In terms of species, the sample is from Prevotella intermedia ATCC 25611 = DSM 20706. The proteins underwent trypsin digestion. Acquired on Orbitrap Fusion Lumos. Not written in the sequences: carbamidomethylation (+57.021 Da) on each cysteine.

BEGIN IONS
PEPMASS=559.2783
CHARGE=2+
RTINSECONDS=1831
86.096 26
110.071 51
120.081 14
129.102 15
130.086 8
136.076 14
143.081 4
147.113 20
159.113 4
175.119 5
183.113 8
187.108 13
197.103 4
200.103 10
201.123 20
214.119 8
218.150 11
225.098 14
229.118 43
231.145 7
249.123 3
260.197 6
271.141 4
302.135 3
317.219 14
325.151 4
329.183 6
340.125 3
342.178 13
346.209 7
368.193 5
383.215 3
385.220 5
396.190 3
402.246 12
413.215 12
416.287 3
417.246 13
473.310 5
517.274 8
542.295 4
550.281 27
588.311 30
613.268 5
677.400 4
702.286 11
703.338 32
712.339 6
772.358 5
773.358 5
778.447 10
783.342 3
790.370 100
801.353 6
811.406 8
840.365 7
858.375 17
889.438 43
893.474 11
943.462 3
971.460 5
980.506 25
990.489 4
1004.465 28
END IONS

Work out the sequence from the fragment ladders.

In neutral form, the 2+ precursor at m/z 559.2783 has a mass of 1116.542 Da.

y series (read from the C-terminus; start 19.018, water plus a proton):
y1 175.119: +156.101 = R
y3 402.246: +227.127 = a gap that could be A + R, or L/I + N, or Q + V
y4 517.274: +115.028 = D
y5 588.311: +71.037 = A
y6 703.338: +115.027 = D
y7 790.370: +87.032 = S
y8 889.438: +99.068 = V
y9 1004.465: +115.027 = D
From the end of the y ladder to the whole peptide (MH+): 113.08 = L/I

Reading, N- to C-terminus: LDVSDAD[gap 227.127]R (unresolved stretches are given as masses). L = Leu or Ile.

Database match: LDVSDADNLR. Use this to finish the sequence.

Gap 227.127 -> NL (227.127)
Calculated mass 1116.541 Da; observed 1116.542 Da.

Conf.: 0.99
Labelled peaks: 175.119 is y1, 402.246 is y3, 517.274 is y4, 588.311 is y5, 703.338 is y6, 790.370 is y7, 889.438 is y8, 1004.465 is y9, 229.118 is b2, 385.220 is y3-17, 772.358 is y7-18, 201.123 is a2, 159.113 is int(VS-28), 187.108 is int(VS), 302.135 is int(DVS), 86.096 is L/I immonium